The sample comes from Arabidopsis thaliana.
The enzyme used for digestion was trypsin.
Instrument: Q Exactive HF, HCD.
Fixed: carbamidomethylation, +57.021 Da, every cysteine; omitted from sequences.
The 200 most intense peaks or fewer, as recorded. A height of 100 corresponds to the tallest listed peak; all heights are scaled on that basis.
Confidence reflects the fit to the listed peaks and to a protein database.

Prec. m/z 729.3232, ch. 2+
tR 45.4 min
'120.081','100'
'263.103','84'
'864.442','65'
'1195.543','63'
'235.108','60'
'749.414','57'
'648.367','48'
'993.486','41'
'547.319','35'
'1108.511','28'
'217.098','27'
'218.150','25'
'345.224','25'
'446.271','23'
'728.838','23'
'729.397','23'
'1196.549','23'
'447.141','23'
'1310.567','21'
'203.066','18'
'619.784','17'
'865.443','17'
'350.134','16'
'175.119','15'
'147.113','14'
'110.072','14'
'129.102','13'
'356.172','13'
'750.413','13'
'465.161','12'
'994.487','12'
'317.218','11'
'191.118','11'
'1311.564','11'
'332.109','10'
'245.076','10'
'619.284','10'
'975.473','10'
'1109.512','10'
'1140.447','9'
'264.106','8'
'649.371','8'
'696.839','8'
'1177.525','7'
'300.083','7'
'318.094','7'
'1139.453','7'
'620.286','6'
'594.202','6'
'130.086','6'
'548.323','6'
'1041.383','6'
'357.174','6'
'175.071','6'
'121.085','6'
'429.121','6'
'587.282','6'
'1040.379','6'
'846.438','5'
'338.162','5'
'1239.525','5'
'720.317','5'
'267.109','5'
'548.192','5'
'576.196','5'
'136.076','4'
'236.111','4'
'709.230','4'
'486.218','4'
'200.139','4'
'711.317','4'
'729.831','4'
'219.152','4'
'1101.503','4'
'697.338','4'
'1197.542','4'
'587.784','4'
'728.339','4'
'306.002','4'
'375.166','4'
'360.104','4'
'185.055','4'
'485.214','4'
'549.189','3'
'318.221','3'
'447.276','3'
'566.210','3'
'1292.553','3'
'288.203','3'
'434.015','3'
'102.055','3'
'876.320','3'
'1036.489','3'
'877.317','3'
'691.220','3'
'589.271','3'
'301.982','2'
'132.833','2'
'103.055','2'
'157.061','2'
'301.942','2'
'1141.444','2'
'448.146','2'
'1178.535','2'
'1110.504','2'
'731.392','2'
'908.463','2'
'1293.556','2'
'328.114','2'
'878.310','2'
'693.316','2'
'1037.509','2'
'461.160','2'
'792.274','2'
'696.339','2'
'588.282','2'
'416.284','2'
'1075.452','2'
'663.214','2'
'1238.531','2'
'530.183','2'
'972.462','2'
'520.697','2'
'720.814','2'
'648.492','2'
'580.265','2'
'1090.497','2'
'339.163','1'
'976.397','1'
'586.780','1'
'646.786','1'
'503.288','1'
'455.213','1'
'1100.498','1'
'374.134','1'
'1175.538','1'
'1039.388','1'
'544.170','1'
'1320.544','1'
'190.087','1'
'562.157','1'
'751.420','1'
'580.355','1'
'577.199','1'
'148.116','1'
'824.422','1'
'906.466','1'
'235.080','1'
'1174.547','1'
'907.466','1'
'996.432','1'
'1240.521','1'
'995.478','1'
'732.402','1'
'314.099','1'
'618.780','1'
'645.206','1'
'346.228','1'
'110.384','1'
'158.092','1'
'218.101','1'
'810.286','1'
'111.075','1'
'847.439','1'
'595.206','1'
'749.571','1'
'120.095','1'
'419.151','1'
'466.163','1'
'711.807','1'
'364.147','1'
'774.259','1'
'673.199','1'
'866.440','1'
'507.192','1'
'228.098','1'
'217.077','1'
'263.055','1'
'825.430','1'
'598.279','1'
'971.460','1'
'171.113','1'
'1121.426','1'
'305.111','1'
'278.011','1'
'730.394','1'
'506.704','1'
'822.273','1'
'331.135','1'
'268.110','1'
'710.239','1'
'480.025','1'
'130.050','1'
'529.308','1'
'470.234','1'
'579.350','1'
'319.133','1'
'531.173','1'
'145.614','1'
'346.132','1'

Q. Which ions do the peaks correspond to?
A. 175.119 [y1+ +R] | 288.203 [y2+ +L] | 345.224 [y3+ +G] | 446.271 [y4+ +T] | 547.319 [y5+ +T] | 648.367 [y6+ +T] | 749.414 [y7+ +T] | 864.442 [y8+ +D] | 993.486 [y9+ +E] | 1108.511 [y10+ +D] | 1195.543 [y11+ +S] | 598.279 [y11++] | 1310.567 [y12+ +D] | 263.103 [b2+ +FD] | 350.134 [b3+ +S] | 465.161 [b4+ +D] | 594.202 [b5+ +E] | 709.230 [b6+ +D] | 158.092 [y1-NH3+] | 529.308 [y5-H2O+] | 846.438 [y8-H2O+] | 975.473 [y9-H2O+] | 1090.497 [y10-H2O+] | 1177.525 [y11-H2O+] | 589.271 [y11-H2O++] | 1292.553 [y12-H2O+] | 646.786 [y12-H2O++] | 576.196 [b5-H2O+] | 691.220 [b6-H2O+] | 792.274 [b7-H2O+] | 235.108 [a2+] | 566.210 [a5+] | 720.317 [prec-H2O++] | 171.113 [internal-GL] | 175.071 [internal-DS-CO] | 185.055 [internal-DS-H2O] | 203.066 [internal-DS] | 245.076 [internal-DE] | 300.083 [internal-DSD-H2O] | 314.099 [internal-SDE-H2O] | 318.094 [internal-DSD] | 332.109 [internal-SDE] | 360.104 [internal-DED] | 102.055 [immonium E] | 120.081 [immonium F] | 121.085 [immonium F isotope] | 236.111 [a2+ isotope] | 264.106 [b2+ isotope] | 346.228 [y3+ isotope] | 447.276 [y4+ isotope] | 466.163 [b4+ isotope] | 548.323 [y5+ isotope] | 577.199 [b5-H2O+ isotope] | 595.206 [b5+ isotope] | 649.371 [y6+ isotope] | 710.239 [b6+ isotope] | 720.814 [prec-H2O++ isotope] | 750.413 [y7+ isotope] | 751.420 [y7+ 2nd isotope] | 847.439 [y8-H2O+ isotope] | 865.443 [y8+ isotope] | 866.440 [y8+ 2nd isotope] | 994.487 [y9+ isotope] | 1109.512 [y10+ isotope] | 1178.535 [y11-H2O+ isotope] | 1196.549 [y11+ isotope] | 1197.542 [y11+ 2nd isotope] | 1293.556 [y12-H2O+ isotope] | 1311.564 [y12+ isotope]

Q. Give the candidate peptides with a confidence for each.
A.
#1 FDSDEDTTTTGLR 0.99
Looks chimeric with: AFHEM(ox)EDYVVAK/2 at m/z 727.83, with 147.113 [y1+] | 218.150 [y2+] | 317.218 [y3+] | 356.172 [b3+] | 416.284 [y4+] | 485.214 [b4+] | 579.350 [y5+] | 876.320 [b7+] | 1039.388 [b8+]